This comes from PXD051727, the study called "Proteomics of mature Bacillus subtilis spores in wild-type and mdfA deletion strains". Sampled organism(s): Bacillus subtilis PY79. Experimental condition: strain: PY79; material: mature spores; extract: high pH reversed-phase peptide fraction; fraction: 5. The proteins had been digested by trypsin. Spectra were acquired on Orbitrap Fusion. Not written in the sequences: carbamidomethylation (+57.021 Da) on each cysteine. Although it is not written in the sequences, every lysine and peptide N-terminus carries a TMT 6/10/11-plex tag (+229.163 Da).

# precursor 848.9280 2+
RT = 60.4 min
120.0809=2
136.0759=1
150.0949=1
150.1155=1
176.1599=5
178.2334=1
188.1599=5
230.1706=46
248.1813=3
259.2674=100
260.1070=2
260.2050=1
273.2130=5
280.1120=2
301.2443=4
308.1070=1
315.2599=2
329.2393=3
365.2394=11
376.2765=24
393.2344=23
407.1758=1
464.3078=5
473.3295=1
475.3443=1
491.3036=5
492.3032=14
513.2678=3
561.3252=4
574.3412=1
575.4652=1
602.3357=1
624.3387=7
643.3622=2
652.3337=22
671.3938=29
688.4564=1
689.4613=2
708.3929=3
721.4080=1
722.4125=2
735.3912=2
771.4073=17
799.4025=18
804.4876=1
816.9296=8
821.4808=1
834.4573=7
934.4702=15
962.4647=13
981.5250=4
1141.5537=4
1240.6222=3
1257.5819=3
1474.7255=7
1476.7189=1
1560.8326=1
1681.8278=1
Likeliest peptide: YVCFYPM(ox)DK
Est. probability: 99%
PTMs: oxidation on M7; Calculated mass: 1695.8406 Da; Backbone bonds with an ion: 7 of 8; Protein match: Coproheme decarboxylase (chdC, P39645); Residues: 146-154; Protein's organism: Bacillus subtilis; Precursor neutral mass: 1695.841 Da; Residues whose order the peaks leave open: P6-M7
Fragment matches:
120.0809=2 Imm-F
136.0759=1 Imm-Y
150.0949=1 ?
150.1155=1 ?
176.1599=5 ?
178.2334=1 ?
188.1599=5 ?
230.1706=46 cleaved tag
248.1813=3 ?
259.2674=100 ?
260.1070=2 ?
260.2050=1 ?
273.2130=5 ?
280.1120=2 ?
301.2443=4 ?
308.1070=1 ?
315.2599=2 ?
329.2393=3 ?
365.2394=11 a(1)
376.2765=24 y(1)
393.2344=23 b(1)
407.1758=1 int. VCF
464.3078=5 a(2)
473.3295=1 ?
475.3443=1 ?
491.3036=5 y(2)
492.3032=14 b(2)
513.2678=3 ?
561.3252=4 ?
574.3412=1 y(3)-CH4SO
575.4652=1 ?
602.3357=1 ?
624.3387=7 a(3)
643.3622=2 ?
652.3337=22 b(3)
671.3938=29 y(4)-CH4SO
688.4564=1 ?
689.4613=2 ?
708.3929=3 ?
721.4080=1 ?
722.4125=2 ?
735.3912=2 y(4)
771.4073=17 a(4)
799.4025=18 b(4)
804.4876=1 ?
816.9296=8 parent-CH4SO++
821.4808=1 ?
834.4573=7 y(5)-CH4SO
934.4702=15 a(5)
962.4647=13 b(5)
981.5250=4 y(6)-CH4SO
1141.5537=4 y(7)-CH4SO
1240.6222=3 y(8)-CH4SO
1257.5819=3 b(8)-CH4SO
1474.7255=7 ?
1476.7189=1 ?
1560.8326=1 ?
1681.8278=1 ?